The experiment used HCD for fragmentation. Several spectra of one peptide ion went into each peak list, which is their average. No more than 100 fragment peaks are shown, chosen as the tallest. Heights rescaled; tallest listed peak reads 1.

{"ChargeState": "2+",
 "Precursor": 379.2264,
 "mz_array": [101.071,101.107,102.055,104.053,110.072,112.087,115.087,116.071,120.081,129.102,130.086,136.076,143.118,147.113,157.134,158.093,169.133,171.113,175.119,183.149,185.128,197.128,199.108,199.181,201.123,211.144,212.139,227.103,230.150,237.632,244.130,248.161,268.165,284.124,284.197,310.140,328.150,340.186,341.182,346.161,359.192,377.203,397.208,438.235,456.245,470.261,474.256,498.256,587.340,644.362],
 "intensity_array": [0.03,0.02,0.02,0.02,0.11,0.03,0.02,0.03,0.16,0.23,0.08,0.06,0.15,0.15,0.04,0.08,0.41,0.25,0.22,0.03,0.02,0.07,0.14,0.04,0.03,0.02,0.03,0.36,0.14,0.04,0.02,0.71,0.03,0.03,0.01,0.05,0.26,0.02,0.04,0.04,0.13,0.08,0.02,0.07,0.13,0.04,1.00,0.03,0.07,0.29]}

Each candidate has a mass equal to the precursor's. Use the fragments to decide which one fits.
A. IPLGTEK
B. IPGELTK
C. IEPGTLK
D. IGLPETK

D, that is, IGLPETK.

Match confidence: near certain, 99%
Fragment assignments: 147.11: y1, 248.16: y2, 377.20: y3, 474.26: y4, 237.63: y4²⁺, 587.34: y5, 644.36: y6, 171.11: b2, 284.20: b3, 129.10: y1-H2O, 130.09: y1-NH3, 230.15: y2-H2O, 359.19: y3-H2O, 456.25: y4-H2O, 143.12: a2, 183.15: internal-LP-CO, 199.11: internal-PE-CO, 211.14: internal-LP, 227.10: internal-PE, 268.17: internal-GLP, 310.14: internal-PET-H2O, 328.15: internal-PET, 340.19: internal-LPE, 397.21: internal-GLPE, 101.11: immonium K, 102.06: immonium E